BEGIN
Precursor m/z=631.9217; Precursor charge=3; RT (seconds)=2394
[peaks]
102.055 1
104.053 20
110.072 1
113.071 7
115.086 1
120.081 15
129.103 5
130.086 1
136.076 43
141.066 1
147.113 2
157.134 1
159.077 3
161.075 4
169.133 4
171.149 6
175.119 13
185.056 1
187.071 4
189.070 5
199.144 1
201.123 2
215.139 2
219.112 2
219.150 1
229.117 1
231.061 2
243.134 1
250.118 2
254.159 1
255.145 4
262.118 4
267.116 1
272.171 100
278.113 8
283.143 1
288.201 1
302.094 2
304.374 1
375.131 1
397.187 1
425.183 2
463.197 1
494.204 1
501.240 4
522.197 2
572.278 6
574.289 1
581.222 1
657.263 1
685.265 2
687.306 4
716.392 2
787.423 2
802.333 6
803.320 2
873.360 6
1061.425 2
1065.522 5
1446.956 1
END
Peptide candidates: {"GGYFNYMGMADDANDPR": 0.99}
Elemental formula: C80H112N22O28S2 | Precursor mass error: -1.3 ppm | Share of listed intensity explained: 80% | Bonds covered: 10 of 16 | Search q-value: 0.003 | Protein match: Uncharacterized protein (PCOR1329_LOCUS57802, A0ABN9VJQ2) | Protein positions: 181-197 | Precursor neutral mass: 1892.743 Da
Matched peaks: Imm-M (104.053); Imm-F (120.081); Imm-Y (136.076); int(AD-CO) (159.077); int(MG-CO) (161.075); y1 (175.119); int(AD) (187.071); int(MG) (189.070); int(DD) (231.061); a3 (250.118); y2-H2O (254.159); y2-NH3 (255.145); int(FN) (262.118); y2 (272.171); b3 (278.113); int(GMAD) (375.131); a4 (397.187); b4 (425.183); y4 (501.240); b5-NH3 (522.197); y5 (572.278); b6-NH3 (685.265); y6 (687.306); y7 (802.333); y8 (873.360); y10 (1061.425)

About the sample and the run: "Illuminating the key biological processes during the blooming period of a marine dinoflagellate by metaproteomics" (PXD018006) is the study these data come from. Taxonomy: Prorocentrum donghaiense. The sample: material: cells (field phytoplankton); setting: coastal sea, dinoflagellate bloom area; extract: tryptic peptides, high-pH reversed-phase fraction. The enzyme used for digestion was trypsin. The fragmentation method was HCD, and the measurements were made on Q Exactive HF.